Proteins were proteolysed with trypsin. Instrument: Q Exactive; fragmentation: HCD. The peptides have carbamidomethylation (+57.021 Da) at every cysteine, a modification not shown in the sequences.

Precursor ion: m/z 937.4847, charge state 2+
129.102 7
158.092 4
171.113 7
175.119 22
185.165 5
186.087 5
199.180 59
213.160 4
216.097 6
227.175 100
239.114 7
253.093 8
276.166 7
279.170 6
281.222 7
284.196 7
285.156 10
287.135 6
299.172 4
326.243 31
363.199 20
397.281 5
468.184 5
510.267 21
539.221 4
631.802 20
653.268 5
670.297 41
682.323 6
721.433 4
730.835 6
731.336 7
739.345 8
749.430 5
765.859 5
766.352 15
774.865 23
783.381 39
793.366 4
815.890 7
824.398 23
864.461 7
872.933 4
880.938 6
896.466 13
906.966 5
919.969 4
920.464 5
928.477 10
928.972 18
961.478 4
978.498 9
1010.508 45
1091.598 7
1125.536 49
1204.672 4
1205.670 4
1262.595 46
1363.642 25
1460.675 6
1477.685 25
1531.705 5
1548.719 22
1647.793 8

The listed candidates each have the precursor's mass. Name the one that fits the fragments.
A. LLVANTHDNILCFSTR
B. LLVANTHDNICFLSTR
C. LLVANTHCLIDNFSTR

A
Tally of matched b and y ions: 27 for A, 25 for B and 20 for C.

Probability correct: 0.99
Interpreted peaks: 227.175 = b2; 199.180 = a2; 1125.536 = y9; 1262.595 = y10; 1010.508 = y8; 670.297 = y5; 783.381 = y6; 326.243 = b3; 1363.642 = y11; 1477.685 = y12; 774.865 = y13²⁺; 824.398 = y14²⁺; 175.119 = y1; 1548.719 = y13; 510.267 = y4; 363.199 = y3; 631.802 = y10²⁺; 928.972 = parent-NH3²⁺; 766.352 = y6-NH3; 896.466 = y7; 285.156 = int. VAN; 928.477 = parent-H2O²⁺; 978.498 = b9; 739.345 = y12²⁺; 253.093 = int. HD; 1647.793 = y14; 171.113 = int. VA; 815.890 = y14-NH3²⁺; 864.461 = b8; 239.114 = int. TH; 276.166 = y2; 731.336 = y12-NH3²⁺ 13C; 284.196 = int. LVA; 216.097 = int. NT; 730.835 = y12-NH3²⁺; 880.938 = y15²⁺; 682.323 = y11²⁺; 287.135 = int. ANT; 186.087 = int. AN; 468.184 = int. NTHD; 765.859 = y13-H2O²⁺; 1531.705 = y13-NH3; 185.165 = int. LV-CO; 653.268 = y5-NH3; 397.281 = b4; 749.430 = b7; 158.092 = y1-NH3; 721.433 = a7; 213.160 = int. LV; 1205.670 = b11 13C; 1204.672 = b11; 961.478 = b9-NH3